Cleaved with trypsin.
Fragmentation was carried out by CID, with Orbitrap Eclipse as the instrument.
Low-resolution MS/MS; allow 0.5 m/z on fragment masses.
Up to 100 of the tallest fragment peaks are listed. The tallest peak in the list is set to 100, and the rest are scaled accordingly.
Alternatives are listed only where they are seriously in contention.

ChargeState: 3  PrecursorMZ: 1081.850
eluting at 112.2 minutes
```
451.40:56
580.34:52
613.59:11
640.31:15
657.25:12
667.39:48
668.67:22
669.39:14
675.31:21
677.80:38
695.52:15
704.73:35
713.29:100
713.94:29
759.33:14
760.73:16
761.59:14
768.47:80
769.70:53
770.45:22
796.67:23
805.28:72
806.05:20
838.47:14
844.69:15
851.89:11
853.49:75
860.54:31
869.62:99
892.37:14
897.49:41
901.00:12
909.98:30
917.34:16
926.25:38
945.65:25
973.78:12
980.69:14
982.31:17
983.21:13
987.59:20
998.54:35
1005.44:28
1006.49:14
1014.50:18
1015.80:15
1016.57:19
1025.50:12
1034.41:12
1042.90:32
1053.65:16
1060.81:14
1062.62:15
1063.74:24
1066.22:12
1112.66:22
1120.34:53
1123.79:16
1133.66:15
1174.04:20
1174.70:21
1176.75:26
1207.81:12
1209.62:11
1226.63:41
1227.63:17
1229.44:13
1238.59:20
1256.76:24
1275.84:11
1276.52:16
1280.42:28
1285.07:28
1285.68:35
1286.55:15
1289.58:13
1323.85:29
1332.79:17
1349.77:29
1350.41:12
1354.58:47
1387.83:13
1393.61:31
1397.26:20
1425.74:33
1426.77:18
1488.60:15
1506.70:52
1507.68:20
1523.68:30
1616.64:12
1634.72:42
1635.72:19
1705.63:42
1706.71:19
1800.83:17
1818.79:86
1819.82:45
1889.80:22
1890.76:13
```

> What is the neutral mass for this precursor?
That works out to 3242.528 Da: (m/z − 1.00728) × 3.

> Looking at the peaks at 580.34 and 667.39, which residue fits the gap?
The step is 87.05; serine (S) has residue mass 87.03 and matches it.

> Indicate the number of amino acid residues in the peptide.
Residue count: 26.

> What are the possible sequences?
TEDSLEGC(+57.02)LDC(+57.02)LLQALAQNNTETSEK(+304.21) [0.99]

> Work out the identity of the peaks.
451.40 [y1], 580.34 [y2], 667.39 [y3], 768.47 [y4], 897.49 [y5], 998.54 [y6], 1112.66 [y7], 1226.63 [y8], 1354.58 [y9], 677.80 [y9++], 1425.74 [y10], 713.29 [y10++], 869.62 [y13++], 926.25 [y14++], 1062.62 [y16++], 1176.75 [y18++], 1256.76 [y19++], 1285.07 [y20++], 1349.77 [y21++], 675.31 [b6], 892.37 [b8], 1005.44 [b9], 1280.42 [b11], 1393.61 [b12], 1506.70 [b13], 1634.72 [b14], 1705.63 [b15], 853.49 [b15++], 1818.79 [b16], 909.98 [b16++], 1889.80 [b17], 945.65 [b17++], 1123.79 [b20++], 1174.04 [b21++], 1238.59 [b22++], 1332.79 [b24++], 1209.62 [y8-NH3], 1053.65 [y16-H2O++], 657.25 [b6-H2O], 1488.60 [b13-H2O], 1800.83 [b16-H2O], 901.00 [b16-H2O++], 1120.34 [y17++ or b10], 1397.26 [b25++ or y22-H2O++], 1006.49 [b9 M+1], 1227.63 [y8 M+1], 1426.77 [y10 M+1], 1507.68 [b13 M+1], 1635.72 [b14 M+1], 1706.71 [b15 M+1], 1819.82 [b16 M+1], 1890.76 [b17 M+1]

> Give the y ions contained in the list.
y1, y2, y3, y4, y5, y6, y7, y8, y9, y10, y13, y14, y16, y18, y19, y20 and y21.